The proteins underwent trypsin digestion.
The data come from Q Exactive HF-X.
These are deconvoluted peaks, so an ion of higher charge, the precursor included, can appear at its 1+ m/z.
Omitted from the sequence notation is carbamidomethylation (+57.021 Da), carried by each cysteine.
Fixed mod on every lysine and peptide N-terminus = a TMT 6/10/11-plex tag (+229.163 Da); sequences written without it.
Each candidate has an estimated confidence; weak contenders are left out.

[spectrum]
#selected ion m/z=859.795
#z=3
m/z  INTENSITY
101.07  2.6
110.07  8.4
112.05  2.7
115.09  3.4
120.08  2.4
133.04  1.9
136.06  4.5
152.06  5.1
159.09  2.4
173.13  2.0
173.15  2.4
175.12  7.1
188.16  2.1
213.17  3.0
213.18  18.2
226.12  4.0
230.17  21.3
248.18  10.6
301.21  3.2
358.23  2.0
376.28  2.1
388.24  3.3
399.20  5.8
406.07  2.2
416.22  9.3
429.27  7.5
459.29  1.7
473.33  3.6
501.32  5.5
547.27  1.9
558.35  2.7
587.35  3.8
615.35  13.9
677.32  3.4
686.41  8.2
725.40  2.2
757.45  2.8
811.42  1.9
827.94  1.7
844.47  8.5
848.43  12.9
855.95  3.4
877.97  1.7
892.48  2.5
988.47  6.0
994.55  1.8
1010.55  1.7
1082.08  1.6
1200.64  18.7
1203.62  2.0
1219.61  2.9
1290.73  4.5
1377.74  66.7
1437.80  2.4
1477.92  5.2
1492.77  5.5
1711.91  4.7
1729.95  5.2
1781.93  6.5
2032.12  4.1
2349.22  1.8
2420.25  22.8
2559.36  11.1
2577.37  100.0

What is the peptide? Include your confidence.
ASLGQASIQN[+0.9840]GKDSLTMPGSR
P(correct): 0.99

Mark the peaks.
{"101.07": "immonium Q", "175.12": "y1", "230.17": "cleaved tag", "301.21": "b1", "388.24": "b2", "399.20": "y4-NH3", "416.22": "y4", "473.33": "a3", "501.32": "b3", "547.27": "y5", "558.35": "b4", "686.41": "b5", "757.45": "b6", "844.47": "b7", "848.43": "y8", "1200.64": "b10", "1377.74": "y11", "1492.77": "y12", "1729.95": "b13", "2577.37": "prec"}

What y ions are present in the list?
y1, y4, y5, y8, y11 and y12.